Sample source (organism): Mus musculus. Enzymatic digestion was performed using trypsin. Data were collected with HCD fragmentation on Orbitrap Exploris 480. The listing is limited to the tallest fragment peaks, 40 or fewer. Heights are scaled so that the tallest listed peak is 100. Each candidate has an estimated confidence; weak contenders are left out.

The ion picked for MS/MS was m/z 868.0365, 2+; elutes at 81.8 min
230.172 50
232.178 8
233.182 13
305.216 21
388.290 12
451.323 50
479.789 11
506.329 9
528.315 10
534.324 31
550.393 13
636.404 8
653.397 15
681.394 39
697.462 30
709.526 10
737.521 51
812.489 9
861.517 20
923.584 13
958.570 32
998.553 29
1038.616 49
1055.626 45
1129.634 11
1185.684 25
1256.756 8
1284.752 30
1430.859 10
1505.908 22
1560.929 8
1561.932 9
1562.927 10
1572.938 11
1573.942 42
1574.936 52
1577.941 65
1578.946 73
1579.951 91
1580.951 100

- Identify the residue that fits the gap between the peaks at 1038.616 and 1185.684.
  The distance between the peaks is 147.068, which fits the residue mass of phenylalanine (F), 147.068.

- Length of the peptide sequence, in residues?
  It has 7 residues.

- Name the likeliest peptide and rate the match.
  [TMTpro]-K[TMTpro]GEDFVK[TMTpro]
Confidence: 99%

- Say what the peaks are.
  - tag ion, 305.22
- y1, 451.32
- y2, 550.39
- y3, 697.46
- a1, 709.53
- b1, 737.52
- y4, 812.49
- b3, 923.58
- y6, 998.55
- b4, 1038.62
- b5, 1185.68
- a6, 1256.76
- b6, 1284.75